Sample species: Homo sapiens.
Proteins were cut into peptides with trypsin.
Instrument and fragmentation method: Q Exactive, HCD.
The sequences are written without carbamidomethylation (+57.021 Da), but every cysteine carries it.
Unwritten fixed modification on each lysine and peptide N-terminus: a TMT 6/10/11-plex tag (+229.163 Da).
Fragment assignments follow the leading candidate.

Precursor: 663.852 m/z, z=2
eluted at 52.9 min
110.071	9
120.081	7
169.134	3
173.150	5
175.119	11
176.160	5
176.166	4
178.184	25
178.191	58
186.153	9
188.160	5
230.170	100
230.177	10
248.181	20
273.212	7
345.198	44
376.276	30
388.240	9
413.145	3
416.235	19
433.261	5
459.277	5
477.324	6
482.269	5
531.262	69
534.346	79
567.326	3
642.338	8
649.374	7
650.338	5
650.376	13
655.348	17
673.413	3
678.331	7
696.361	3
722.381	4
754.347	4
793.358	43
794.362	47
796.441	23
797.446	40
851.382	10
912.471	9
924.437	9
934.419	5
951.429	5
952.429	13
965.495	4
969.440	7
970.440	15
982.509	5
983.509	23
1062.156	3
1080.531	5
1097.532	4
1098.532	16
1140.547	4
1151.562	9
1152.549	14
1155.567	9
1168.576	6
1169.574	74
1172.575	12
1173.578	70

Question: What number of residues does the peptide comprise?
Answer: Number of residues: 8.

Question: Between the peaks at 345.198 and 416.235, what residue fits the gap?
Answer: A difference of 71.037 is observed; it matches alanine (A), residue mass 71.037.

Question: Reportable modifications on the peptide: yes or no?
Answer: Yes, deamidation on N5.

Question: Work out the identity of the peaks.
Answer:
- y1, 376.276
- y2, 477.324
- y3, 534.346
- y4, 649.374
- y5, 796.441
- y7, 982.509
- b1, 345.198
- b2, 416.235
- b3, 531.262
- b4, 678.331
- b5, 793.358
- b7, 951.429
- a2, 388.240
- a4, 650.338
- immonium F, 120.081
- cleaved tag, 230.170

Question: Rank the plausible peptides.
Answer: DADFN[Deamidated]GTK
Probability: 99%
Lower-ranked matches: -

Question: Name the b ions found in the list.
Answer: b1, b2, b3, b4, b5 and b7.

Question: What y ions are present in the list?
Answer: y1, y2, y3, y4, y5 and y7.

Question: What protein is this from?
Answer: Myosin-11 (MYH11, P35749), residues 1962 to 1969.

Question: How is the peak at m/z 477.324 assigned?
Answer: m/z 477.324 is due to y2, that is, the last 2 residues (TK), charge 1+.